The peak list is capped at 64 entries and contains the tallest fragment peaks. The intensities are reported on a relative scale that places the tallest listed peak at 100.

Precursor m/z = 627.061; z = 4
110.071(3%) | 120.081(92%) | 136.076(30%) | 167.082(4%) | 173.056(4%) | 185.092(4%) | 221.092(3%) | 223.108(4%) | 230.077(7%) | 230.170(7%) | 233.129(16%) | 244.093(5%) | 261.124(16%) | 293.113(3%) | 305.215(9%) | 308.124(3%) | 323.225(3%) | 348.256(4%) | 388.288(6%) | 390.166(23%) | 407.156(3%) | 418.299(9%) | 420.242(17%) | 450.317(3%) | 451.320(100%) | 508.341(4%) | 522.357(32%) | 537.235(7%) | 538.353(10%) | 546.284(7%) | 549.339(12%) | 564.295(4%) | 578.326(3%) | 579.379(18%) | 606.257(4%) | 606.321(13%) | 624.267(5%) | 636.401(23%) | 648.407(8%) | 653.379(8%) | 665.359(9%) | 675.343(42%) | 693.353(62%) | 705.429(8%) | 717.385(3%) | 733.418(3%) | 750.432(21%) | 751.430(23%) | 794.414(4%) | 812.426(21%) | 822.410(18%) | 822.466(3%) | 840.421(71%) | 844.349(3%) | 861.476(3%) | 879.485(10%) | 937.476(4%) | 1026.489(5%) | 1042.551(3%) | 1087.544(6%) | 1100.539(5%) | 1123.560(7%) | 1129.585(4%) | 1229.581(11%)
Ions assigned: 451.320 y1, 522.357 y2, 579.379 y3, 636.401 y4, 751.430 y5, 822.466 y6, 879.485 y7, 1042.551 y8, 1129.585 y9, 420.242 b1, 606.321 b2, 693.353 b3, 840.421 b4, 937.476 b5, 1100.539 b6, 1229.581 b7, 733.418 y5-H2O, 861.476 y7-H2O, 675.343 b3-H2O, 822.410 b4-H2O, 578.326 a2, 665.359 a3, 812.426 a4, 173.056 internal DG, 221.092 internal YG, 230.077 internal DGG, 233.129 internal PY-CO, 244.093 internal GAD, 261.124 internal PY, 293.113 internal YE, 308.124 internal SYG, 390.166 internal PYE, 407.156 internal YGAD, 537.235 internal FPYE, 624.267 internal PYEFS, 120.081 imm. F, 136.076 imm. Y, 305.215 cleaved tag
Shortlist:
1. [+304.2071]-DWSFPYEFSYGADGGAK[+304.2071]	high, 99%
Formula: C105[13C]14H163N21[15N]4O34
Precursor neutral mass: 2504.215 Da
Order taken from the database: none

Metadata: Taxonomy: Rattus norvegicus. Sample conditions: material: hippocampus; time: young adult (8 weeks old at start); tmt mix: ethanol gavage and water gavage rats; fraction: 4. The proteins underwent trypsin digestion. Measured on Q Exactive HF.